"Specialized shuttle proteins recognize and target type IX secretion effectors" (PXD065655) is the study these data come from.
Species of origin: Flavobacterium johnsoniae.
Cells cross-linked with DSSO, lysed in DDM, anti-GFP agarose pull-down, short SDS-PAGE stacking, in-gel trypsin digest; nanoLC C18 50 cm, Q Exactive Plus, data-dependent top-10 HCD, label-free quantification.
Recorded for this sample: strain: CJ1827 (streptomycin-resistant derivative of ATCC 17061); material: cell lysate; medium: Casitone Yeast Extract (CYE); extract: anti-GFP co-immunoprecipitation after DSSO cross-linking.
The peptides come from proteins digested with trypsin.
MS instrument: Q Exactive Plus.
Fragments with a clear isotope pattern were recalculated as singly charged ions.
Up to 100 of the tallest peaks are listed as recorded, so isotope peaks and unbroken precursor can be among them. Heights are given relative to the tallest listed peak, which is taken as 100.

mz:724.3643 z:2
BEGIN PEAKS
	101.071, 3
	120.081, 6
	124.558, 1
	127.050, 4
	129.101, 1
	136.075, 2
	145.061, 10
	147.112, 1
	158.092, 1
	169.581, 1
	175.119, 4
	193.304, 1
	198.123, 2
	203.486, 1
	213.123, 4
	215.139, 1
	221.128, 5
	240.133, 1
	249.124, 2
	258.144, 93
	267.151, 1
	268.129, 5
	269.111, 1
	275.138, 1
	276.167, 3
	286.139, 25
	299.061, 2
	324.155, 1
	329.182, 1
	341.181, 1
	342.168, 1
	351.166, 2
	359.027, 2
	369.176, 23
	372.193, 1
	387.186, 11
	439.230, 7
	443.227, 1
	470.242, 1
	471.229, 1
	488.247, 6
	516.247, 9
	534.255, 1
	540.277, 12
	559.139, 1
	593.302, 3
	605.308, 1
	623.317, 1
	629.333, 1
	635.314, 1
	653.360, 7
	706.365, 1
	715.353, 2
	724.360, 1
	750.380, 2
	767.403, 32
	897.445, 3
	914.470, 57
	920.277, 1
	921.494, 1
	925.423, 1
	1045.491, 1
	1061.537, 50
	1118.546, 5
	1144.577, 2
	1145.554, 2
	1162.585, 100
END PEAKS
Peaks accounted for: 175.12 = y1 +R; 276.17 = y2 +T; 439.23 = y3 +Y; 540.28 = y4 +T; 653.36 = y5 +L; 767.40 = y6 +N; 914.47 = y7 +F; 1061.54 = y8 +F; 1162.59 = y9 +T; 286.14 = b2 +D[+57.0215]L; 387.19 = b3 +T; 534.26 = b4 +F; 158.09 = y1-NH3; 750.38 = y6-NH3; 897.45 = y7-NH3; 1144.58 = y9-H2O; 1145.55 = y9-NH3; 629.33 = y10-H2O++; 268.13 = b2-H2O; 369.18 = b3-H2O; 516.25 = b4-H2O; 145.06 = a1; 258.14 = a2; 715.35 = precursor-H2O++; 724.36 = precursor++; 215.14 = internal-LT; 221.13 = internal-TF-CO; 249.12 = internal-TF; 329.18 = internal-NLT; 120.08 = F immonium; 136.08 = Y immonium
Suggested sequence: D[+57.0215]LTFFNLTYTR 0.65 or [+57.0215]-DLTFFNLTYTR 0.05
Positional isomers that this scan does not fully resolve.
Precursor neutral mass: 1446.714 Da